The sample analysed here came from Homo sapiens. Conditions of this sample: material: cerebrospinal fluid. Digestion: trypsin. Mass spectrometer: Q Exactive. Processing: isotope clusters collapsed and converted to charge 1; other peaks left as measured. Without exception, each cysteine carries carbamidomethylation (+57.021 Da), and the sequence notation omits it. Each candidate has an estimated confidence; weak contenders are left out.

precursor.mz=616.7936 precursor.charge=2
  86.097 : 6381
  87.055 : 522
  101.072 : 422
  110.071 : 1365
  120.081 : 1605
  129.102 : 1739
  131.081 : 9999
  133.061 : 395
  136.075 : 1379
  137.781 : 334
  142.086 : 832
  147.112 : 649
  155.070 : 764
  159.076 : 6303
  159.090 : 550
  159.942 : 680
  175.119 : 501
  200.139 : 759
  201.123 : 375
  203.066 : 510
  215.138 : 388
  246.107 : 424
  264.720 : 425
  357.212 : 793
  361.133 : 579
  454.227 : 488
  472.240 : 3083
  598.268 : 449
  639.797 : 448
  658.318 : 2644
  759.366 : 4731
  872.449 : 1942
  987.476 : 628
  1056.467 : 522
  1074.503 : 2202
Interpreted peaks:
86.10: immonium L/I
129.10: y1-H2O
131.08: a2
147.11: y1
159.08: b2
159.09: immonium W
203.07: internal SD
215.14: internal LT
246.11: b3
357.21: y3
361.13: b4
454.23: y4-H2O
472.24: y4
658.32: y5
759.37: y6
872.45: y7
987.48: y8
1074.50: y9
Interpretation: SASDLTWDN[Ammonia-loss]LK
P(correct): 75%
Not ruled out: another sequence or form (25%)